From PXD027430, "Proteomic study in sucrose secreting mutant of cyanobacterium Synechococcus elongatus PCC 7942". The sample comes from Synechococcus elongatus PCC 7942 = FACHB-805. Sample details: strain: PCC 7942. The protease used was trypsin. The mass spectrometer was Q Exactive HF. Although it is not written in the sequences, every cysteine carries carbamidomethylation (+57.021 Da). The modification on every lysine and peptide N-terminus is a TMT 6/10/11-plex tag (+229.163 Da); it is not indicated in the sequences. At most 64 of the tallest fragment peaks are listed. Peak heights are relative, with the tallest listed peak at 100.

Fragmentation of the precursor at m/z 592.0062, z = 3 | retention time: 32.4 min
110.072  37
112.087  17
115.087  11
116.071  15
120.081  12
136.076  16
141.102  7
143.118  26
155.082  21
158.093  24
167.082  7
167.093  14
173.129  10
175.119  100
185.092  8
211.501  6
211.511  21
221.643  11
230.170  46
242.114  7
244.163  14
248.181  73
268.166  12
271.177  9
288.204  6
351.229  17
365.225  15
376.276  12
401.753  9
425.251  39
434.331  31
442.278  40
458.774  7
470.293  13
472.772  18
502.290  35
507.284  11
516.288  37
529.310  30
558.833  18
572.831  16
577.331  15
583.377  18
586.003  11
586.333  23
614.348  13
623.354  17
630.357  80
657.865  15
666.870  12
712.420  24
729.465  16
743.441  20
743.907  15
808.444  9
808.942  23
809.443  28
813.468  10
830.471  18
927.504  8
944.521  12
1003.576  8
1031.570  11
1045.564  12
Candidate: TRLETNSITSPGLR
Match confidence: 99%
PTMs: only the fixed ones
Share of listed intensity explained: 63%
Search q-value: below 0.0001
Observed mass: 1772.997 Da
Interpreted peaks:
| m/z | ion |
|---|---|
| 175.119 | y1 |
| 630.357 | y6 |
| 230.170 | whole tag |
| 442.278 | y4 |
| 425.251 | y4-17 |
| 516.288 | b7^2+ |
| 529.310 | y5 |
| 158.093 | y1-17 |
| 712.420 | b4-17 |
| 586.333 | p-17^3+ |
| 155.082 | internal PG |
| 743.441 | y7 |
| 583.377 | b3-17 |
| 472.772 | b6^2+ |
| 830.471 | y8 |
| 623.354 | b9^2+ |
| 112.087 | immonium R-17 |
| 572.831 | b8^2+ |
| 657.865 | b10-18^2+ |
| 365.225 | b4^2+ |
| 743.907 | b12^2+ |
| 244.163 | b2^2+ |
| 614.348 | b9-18^2+ |
| 470.293 | b2-17 |
| 666.870 | b10^2+ |
| 1045.564 | y10 |
| 268.166 | internal PGL |
| 586.003 | p-18^3+ |
| 1031.570 | b7 |
| 507.284 | b7-18^2+ |
| 221.643 | y4^2+ |
| 813.468 | b5-17 |
| 271.177 | y2-17 |
| 927.504 | b6-17 |
| 185.092 | internal SP |
| 1003.576 | a7 |
| 242.114 | internal SPG |
| 167.082 | internal SP-18 |
| 288.204 | y2 |